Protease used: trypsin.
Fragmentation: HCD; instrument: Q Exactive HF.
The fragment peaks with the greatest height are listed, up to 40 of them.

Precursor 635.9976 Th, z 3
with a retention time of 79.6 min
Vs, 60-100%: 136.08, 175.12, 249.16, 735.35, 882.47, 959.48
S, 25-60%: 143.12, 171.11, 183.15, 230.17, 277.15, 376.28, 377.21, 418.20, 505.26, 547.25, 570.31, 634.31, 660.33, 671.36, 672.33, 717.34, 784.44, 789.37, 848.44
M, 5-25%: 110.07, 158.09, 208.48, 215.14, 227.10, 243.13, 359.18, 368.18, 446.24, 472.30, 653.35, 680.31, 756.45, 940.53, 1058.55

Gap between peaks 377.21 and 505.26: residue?
The distance between the peaks is 128.05, which fits the residue mass of glutamine (Q), 128.06.

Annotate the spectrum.
175.12,y1+ +R
418.20,y3+ +NE
547.25,y4+ +E
660.33,y5+ +L
789.37,y6+ +E
959.48,y8+ +GL
1058.55,y9+ +V
377.21,b1+ +(+229.16)-M(+15.99)
505.26,b2+ +Q
634.31,b3+ +E
735.35,b4+ +T
848.44,b5+ +L
158.09,y1-NH3+
570.31,b3-CH4SO+
671.36,b4-CH4SO+
717.34,b4-H2O+
784.44,b5-CH4SO+
940.53,b7-CH4SO+
230.17,cleaved tag

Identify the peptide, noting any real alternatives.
{"(+229.16)-M(+15.99)QETLVGLELENER": 0.99}